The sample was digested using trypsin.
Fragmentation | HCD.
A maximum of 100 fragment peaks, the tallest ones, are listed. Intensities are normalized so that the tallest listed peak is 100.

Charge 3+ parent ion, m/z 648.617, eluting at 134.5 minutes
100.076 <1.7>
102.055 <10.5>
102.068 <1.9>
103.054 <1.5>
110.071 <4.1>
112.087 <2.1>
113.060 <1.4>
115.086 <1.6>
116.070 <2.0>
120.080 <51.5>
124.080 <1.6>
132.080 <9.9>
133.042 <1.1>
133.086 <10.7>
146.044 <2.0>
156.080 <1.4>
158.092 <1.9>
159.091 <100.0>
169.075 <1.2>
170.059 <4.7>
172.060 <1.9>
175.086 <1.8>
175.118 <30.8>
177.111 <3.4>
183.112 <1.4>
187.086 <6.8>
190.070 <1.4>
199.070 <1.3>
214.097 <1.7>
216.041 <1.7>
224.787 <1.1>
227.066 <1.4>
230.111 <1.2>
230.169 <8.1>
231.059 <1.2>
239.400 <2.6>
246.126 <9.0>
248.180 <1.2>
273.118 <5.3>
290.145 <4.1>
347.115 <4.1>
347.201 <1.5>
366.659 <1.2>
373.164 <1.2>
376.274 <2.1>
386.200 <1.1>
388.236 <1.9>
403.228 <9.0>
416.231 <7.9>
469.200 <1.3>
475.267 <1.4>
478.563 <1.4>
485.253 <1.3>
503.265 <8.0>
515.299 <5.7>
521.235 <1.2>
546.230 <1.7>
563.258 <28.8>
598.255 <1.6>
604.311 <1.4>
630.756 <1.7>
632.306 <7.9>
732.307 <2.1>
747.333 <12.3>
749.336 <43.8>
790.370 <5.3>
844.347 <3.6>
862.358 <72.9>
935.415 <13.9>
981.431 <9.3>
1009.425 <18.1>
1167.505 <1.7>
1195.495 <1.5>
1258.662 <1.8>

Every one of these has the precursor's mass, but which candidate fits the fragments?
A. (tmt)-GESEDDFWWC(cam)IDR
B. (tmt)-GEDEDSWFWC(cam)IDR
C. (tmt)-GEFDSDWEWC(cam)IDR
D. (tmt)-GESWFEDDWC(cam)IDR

The answer is A, (tmt)-GESEDDFWWC(cam)IDR.

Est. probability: 99%
Peak labels:
ion	m/z
E immonium	102.055
R-NH3 immonium	112.087
F immonium	120.080
C(cam) immonium	133.042
y1-NH3	158.092
W immonium	159.091
y1	175.118
tag ion	230.169
int. DD	231.059
y2-NH3	273.118
y2	290.145
int. WC(cam)	347.115
y5-NH3(2+)	366.659
int. WW	373.164
y3-NH3	386.200
a2	388.236
y3	403.228
b2	416.231
a3	475.267
b3-H2O	485.253
b3	503.265
y4-NH3	546.230
y4	563.258
a4	604.311
b4	632.306
y5-NH3	732.307
b5	747.333
y5	749.336
b6-H2O	844.347
b6	862.358
y6	935.415
a7	981.431
b7	1009.425
a8	1167.505
b8	1195.495